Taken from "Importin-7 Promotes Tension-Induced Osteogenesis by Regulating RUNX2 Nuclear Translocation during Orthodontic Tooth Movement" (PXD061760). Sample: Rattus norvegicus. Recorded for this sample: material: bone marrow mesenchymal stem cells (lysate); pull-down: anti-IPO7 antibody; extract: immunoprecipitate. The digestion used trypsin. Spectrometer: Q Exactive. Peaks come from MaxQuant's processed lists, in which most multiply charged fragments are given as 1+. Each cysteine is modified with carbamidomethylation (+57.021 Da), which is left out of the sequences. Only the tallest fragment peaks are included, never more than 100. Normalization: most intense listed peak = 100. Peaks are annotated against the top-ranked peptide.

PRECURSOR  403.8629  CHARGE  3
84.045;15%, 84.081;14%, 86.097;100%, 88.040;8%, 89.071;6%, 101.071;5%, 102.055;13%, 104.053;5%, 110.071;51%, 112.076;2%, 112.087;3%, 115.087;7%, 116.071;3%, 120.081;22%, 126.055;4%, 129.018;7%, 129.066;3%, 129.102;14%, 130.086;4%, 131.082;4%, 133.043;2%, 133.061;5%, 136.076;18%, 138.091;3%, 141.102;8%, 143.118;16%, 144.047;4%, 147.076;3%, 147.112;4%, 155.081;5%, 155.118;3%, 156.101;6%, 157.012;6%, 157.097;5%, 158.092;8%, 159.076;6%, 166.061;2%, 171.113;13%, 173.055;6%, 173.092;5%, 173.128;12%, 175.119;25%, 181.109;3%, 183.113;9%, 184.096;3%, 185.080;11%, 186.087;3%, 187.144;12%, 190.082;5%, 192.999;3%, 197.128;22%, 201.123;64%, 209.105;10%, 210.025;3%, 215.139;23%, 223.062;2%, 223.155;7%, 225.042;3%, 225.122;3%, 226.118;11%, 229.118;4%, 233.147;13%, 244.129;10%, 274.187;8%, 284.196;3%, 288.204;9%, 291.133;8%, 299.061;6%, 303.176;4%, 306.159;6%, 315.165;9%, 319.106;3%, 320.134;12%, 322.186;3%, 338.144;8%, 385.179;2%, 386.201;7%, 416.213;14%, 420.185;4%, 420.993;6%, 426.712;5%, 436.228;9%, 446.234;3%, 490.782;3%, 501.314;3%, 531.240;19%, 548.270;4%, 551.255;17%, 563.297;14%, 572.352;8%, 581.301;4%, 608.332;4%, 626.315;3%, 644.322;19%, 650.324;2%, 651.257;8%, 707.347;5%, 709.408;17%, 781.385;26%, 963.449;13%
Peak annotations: none
Interpretation: no peptide assigned